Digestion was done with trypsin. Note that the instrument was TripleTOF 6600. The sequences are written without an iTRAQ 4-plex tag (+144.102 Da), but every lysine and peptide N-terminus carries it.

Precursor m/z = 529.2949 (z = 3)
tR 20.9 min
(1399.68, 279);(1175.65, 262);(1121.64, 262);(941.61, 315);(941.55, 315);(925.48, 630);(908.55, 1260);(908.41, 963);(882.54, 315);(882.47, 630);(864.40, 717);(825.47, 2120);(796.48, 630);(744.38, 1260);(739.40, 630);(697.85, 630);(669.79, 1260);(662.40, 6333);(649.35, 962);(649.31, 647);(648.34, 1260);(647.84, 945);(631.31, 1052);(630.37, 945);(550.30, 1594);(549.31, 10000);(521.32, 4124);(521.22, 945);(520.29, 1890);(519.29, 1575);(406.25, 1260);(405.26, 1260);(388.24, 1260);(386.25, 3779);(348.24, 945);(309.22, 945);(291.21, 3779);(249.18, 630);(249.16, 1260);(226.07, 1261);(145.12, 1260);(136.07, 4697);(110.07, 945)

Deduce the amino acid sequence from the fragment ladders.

The precursor ion (m/z 529.2949, charge 3+) has a neutral mass of 1584.863 Da.

With water plus a proton (19.018) as the starting point, the y ladder from the C-terminus reads:
y1 291.21: +272.19 = K(+144.10)
y2 405.26: +114.05 = N
y3 519.29: +114.03 = N
y4 648.34: +129.05 = E
The gap from the last y ion to the whole peptide (MH+) is 937.53, which corresponds to an unread stretch

b ladder, read from the N-terminal end, beginning with a proton (1.007):
b2 386.25: +385.24 = a gap, perhaps L/I + Q, after taking off the terminal +144.10
b3 549.31: +163.06 = Y
b4 662.40: +113.09 = L/I
b5 825.47: +163.07 = Y

b 825.47 plus y 648.34 differs from the neutral mass plus two protons by 113.07 = L/I

These singly charged ions give only part of the sequence: [385.24]YLYLENNK. Read L as L or I.

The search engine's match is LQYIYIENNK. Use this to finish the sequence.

(itraq4)-LQ weighs 385.245, for the gap of 385.24.
Peptide mass: 1584.876 Da (calculated).

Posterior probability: 0.99
Marked peaks:
* 136.07 = immonium Y
* 291.21 = y1
* 386.25 = b2
* 405.26 = y2
* 519.29 = y3
* 521.32 = a3
* 549.31 = b3
* 631.31 = y4-NH3
* 648.34 = y4
* 662.40 = b4
* 744.38 = y5-NH3
* 825.47 = b5